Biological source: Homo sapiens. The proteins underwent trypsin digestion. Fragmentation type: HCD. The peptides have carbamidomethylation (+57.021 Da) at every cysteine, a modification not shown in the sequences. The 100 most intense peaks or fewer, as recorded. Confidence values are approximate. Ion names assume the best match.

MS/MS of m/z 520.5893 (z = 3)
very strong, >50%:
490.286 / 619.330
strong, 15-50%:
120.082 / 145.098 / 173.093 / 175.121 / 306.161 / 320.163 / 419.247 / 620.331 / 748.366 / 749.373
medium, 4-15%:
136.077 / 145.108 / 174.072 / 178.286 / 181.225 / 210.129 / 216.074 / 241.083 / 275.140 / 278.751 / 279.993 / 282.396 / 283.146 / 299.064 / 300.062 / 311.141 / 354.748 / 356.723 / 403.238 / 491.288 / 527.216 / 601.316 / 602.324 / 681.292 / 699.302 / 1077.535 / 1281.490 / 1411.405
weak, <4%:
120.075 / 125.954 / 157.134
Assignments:
* 175.121 = y1
* 306.161 = y2
* 419.247 = y3
* 210.129 = y3^2
* 490.286 = y4
* 619.330 = y5
* 748.366 = y6
* 1077.535 = y9
* 173.093 = b2
* 320.163 = b3
* 699.302 = b6
* 601.316 = y5-H2O
* 681.292 = b6-H2O
* 145.098 = a2
* 283.146 = internal FY-CO
* 311.141 = internal FY
* 527.216 = internal FYTD
* 120.082 = imm F
* 136.077 = imm Y
* 491.288 = y4+i
* 602.324 = y5-H2O+i
* 620.331 = y5+i
* 749.373 = y6+i
Assignment: TAFYTDLEEALMR (very strong, 99%)
Modified residues: none; Molecular formula: C69H106N16O23S; Error: +7.9 ppm; Share of listed intensity explained: 86%; Bond coverage: 10 of 12; Residues whose order the peaks leave open: T1-A2, T5-D6